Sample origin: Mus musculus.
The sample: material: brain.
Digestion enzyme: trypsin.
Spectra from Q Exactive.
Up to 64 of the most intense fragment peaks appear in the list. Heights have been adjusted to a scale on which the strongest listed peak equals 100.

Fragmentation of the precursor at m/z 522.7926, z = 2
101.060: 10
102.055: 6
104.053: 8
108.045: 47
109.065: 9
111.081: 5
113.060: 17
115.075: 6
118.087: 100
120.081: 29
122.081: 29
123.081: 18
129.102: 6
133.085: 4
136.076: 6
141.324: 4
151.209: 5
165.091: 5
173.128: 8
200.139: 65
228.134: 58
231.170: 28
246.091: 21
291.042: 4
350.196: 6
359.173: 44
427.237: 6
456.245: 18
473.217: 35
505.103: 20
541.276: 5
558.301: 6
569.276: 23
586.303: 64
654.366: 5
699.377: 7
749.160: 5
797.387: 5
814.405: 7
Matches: {"NIMNLIDIV": "35%", "NIMNIIDLV": "30%", "NIMNIIDIV": "30%"}
Labelled peaks for the leading candidate:
* 104.05 = immonium M
* 118.09 = y1
* 200.14 = a2
* 228.13 = b2
* 231.17 = y2
* 246.09 = int(MN)
* 359.17 = b3
* 456.25 = int(NLID)
* 473.22 = b4
* 569.28 = b5-NH3
* 586.30 = b5
* 699.38 = b6
* 797.39 = b7-NH3
* 814.41 = b7